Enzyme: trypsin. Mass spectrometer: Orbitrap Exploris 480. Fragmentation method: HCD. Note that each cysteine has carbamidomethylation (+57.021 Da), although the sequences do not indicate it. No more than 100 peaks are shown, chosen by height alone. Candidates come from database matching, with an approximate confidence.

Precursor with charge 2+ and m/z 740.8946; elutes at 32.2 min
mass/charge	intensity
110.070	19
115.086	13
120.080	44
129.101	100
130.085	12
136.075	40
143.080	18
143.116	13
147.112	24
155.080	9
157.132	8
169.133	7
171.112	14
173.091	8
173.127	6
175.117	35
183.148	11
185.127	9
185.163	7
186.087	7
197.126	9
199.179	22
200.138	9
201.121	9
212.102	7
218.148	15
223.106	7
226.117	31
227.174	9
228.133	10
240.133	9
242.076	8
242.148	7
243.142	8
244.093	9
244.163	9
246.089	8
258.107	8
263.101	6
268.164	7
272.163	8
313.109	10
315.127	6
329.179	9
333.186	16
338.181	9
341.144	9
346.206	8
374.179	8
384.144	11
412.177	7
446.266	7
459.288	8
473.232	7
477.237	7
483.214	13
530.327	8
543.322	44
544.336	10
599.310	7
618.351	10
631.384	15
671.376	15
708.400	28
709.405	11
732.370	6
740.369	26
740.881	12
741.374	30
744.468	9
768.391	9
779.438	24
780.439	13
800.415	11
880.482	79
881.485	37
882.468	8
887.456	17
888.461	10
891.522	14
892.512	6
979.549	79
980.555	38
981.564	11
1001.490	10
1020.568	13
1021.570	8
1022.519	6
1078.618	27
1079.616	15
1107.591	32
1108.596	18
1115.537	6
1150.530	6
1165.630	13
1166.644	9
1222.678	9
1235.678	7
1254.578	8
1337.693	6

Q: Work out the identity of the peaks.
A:
ion	m/z
y1	147.112
y2	218.148
y3	346.206
y4	459.288
y5	530.327
y6	631.384
y7	744.468
y8	891.522
y8(2+)	446.266
y9	1020.568
y10	1107.591
y11	1235.678
y11(2+)	618.351
b2	246.089
b3	374.179
y1-18	129.101
y1-17	130.085
y2-18	200.138
y2-17	201.121
y3-17	329.179
prec-17(2+)	732.370
immonium F	120.080
y9 M+1	1021.570
y10 M+1	1108.596

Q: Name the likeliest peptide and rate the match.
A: MNKSEFITALQAK (0.99)
Looks chimeric with: FDGNACVLLNNNSEQPIGTR (3+), giving y1 175.117, b2 263.101, y3 333.186, y5 543.322, y6 671.376, y7 800.415, y8 887.456, y9 1001.490, y10 1115.537